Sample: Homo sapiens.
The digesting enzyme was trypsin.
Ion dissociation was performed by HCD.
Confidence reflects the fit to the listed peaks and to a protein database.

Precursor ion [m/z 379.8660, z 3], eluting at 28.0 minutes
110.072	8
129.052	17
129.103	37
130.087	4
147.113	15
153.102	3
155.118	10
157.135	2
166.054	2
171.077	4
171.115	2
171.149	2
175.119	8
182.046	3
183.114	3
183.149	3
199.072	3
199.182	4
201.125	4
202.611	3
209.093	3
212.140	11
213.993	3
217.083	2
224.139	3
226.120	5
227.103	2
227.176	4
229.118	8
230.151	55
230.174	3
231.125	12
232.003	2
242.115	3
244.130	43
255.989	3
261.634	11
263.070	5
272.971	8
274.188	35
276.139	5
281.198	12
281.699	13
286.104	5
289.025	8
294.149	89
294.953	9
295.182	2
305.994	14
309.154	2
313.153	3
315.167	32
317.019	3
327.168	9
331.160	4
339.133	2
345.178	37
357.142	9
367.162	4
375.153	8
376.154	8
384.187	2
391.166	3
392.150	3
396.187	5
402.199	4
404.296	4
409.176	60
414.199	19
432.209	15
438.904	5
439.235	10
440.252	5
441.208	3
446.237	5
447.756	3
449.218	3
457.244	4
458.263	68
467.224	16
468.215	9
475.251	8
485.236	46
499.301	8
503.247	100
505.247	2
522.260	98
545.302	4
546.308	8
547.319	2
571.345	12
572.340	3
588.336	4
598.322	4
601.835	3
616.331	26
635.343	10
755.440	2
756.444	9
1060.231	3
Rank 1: KDTSAILDM[Oxidation]K (very strong, 99%)
Chemical formula: C47H84N12O18S
Theoretical neutral mass: 1136.5747 Da
Precursor mass error: +1.3 ppm
Intensity explained: 68%
Bond coverage: 9 of 9
Protein match: Diphthine methyltransferase (DPH7, Q9BTV6)
Location: 86-95
Taxon: Homo sapiens
Precursor neutral mass: 1136.576 Da
Order not fixed by the main ion series: none
Annotated peaks: 147.113 [y1], 294.149 [y2], 409.176 [y3], 522.260 [y4], 261.634 [y4²⁺], 635.343 [y5], 505.247 [y9²⁺], 244.130 [b2], 345.178 [b3], 432.209 [b4], 503.247 [b5], 616.331 [b6], 129.103 [y1-H2O], 130.087 [y1-NH3], 230.151 [y2-CH4SO], 276.139 [y2-H2O], 391.166 [y3-H2O], 392.150 [y3-NH3], 458.263 [y4-CH4SO], 571.345 [y5-CH4SO], 226.120 [b2-H2O], 227.103 [b2-NH3], 327.168 [b3-H2O], 414.199 [b4-H2O], 485.236 [b5-H2O], 598.322 [b6-H2O], 475.251 [a5], 588.336 [a6], 199.072 [internal DT-H2O], 199.182 [internal IL-CO], 201.125 [internal LD-CO], 217.083 [internal DT], 227.176 [internal IL], 229.118 [internal LD], 263.070 [internal DM[Oxidation]], 375.153 [internal DTSA], 376.154 [internal LDM[Oxidation]]